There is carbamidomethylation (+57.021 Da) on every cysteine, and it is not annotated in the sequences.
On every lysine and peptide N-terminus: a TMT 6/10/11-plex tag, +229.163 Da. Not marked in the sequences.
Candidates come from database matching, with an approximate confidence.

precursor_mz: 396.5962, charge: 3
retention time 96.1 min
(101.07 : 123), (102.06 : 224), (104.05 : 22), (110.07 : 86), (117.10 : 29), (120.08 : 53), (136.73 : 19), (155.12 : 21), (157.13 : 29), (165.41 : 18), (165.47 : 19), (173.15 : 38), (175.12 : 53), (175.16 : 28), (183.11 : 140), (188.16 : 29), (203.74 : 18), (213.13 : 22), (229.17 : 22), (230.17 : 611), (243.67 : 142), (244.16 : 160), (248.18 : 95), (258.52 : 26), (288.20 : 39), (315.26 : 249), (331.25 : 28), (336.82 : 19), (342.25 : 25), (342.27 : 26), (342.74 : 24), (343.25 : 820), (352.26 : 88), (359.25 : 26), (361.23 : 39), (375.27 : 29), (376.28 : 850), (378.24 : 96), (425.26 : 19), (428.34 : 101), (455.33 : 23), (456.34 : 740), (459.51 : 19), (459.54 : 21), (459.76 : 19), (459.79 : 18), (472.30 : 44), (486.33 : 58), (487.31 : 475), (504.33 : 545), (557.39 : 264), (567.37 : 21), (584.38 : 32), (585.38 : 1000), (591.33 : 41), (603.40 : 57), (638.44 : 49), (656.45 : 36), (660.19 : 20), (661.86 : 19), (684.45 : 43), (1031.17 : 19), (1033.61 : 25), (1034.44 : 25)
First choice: LELVAGK [probable]
PTMs: only the fixed ones
Chemical formula: C49[13C]8H100N10[15N]2O14
Theoretical neutral mass: 1186.7691 Da
Precursor mass error: -2.0 ppm
Intensity explained: 68%
Bond coverage: 5 of 6
Source protein: CDGSH iron-sulfur domain-containing protein 3, mitochondrial (Cisd3, B1AR13)
Location: 59-65
Precursor neutral mass: 1186.767 Da
Marked peaks: 585.38 = b3; 376.28 = y1; 343.25 = b1; 230.17 = cleaved tag; 504.33 = y3; 487.31 = y3-NH3; 557.39 = a3; 315.26 = a1; 102.06 = immonium E; 244.16 = y3-NH3 2+; 486.33 = y3-H2O; 603.40 = y4; 472.30 = b2; 684.45 = b4; 656.45 = a4; 359.25 = y1-NH3; 567.37 = b3-H2O

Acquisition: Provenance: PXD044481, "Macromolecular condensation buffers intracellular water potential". This sample is of Mus musculus origin. Lysis in urea, Lys-C/trypsin digestion, TMT10plex labelling, pooled, basic pH reverse-phase fractionation into 18 fractions, nanoLC-MS/MS on Q Exactive Plus, data-dependent acquisition. The sample: material: primary lung fibroblasts; tmt channels: control, hypoosmotic, hyperosmotic, low temperature, high temperature (duplicates) mixed in one run. Protein digestion was performed with trypsin. Note that fragmentation was by HCD.